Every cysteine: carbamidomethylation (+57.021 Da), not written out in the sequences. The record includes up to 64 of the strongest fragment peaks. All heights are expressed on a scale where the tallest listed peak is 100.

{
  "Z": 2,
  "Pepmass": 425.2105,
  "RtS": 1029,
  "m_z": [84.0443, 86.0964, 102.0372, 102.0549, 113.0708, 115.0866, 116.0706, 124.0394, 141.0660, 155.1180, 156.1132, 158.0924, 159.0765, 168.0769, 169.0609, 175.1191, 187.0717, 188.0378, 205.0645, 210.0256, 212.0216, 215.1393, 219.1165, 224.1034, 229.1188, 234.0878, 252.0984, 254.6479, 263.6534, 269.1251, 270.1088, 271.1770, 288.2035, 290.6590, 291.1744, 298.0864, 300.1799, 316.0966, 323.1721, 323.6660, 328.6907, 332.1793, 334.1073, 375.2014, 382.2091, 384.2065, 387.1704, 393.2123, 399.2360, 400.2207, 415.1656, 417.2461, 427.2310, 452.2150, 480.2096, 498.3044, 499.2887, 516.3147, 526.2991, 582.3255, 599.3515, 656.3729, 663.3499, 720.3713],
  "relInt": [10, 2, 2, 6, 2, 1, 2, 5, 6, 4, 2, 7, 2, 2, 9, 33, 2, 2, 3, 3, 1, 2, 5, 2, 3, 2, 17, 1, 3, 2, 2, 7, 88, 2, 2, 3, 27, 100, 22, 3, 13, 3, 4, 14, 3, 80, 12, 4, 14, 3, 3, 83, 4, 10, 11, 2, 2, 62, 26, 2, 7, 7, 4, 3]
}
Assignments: 175.1191 -> y(1); 288.2035 -> y(2); 417.2461 -> y(3); 516.3147 -> y(4); 663.3499 -> y(5); 332.1793 -> y(5)^2; 720.3713 -> y(6); 187.0717 -> b(2); 334.1073 -> b(3); 158.0924 -> y(1)-17; 271.1770 -> y(2)-17; 399.2360 -> y(3)-18; 400.2207 -> y(3)-17; 498.3044 -> y(4)-18; 499.2887 -> y(4)-17; 599.3515 -> y(5)-64; 300.1799 -> y(5)-64^2; 323.1721 -> y(5)-18^2; 323.6660 -> y(5)-17^2; 656.3729 -> y(6)-64; 169.0609 -> b(2)-18; 270.1088 -> b(3)-64; 316.0966 -> b(3)-18; 415.1656 -> b(4)-18; 102.0549 -> a(1); 159.0765 -> a(2); 393.2123 -> parent-64^2; 205.0645 -> int. GM(ox); 229.1188 -> int. VE; 84.0443 -> Imm-E-18; 86.0964 -> Imm-L/I
Best hit: EGM(ox)VELR
Match confidence: 99%
Elemental formula: C34H60N10O13S | Error: +0.3 ppm | Cleavages seen: 6 of 6 | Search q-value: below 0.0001 | Protein's organism: Pisum sativum | Observed mass: 848.406 Da

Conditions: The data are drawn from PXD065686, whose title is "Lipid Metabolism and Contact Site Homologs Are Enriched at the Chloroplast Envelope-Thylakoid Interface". Sample from Lathyrus oleraceus. The sample: material: chloroplast membrane fraction; extract: sucrose gradient membrane fraction, in-gel tryptic digest. The protein sample was treated with trypsin for digestion. MS/MS acquired on Orbitrap Eclipse.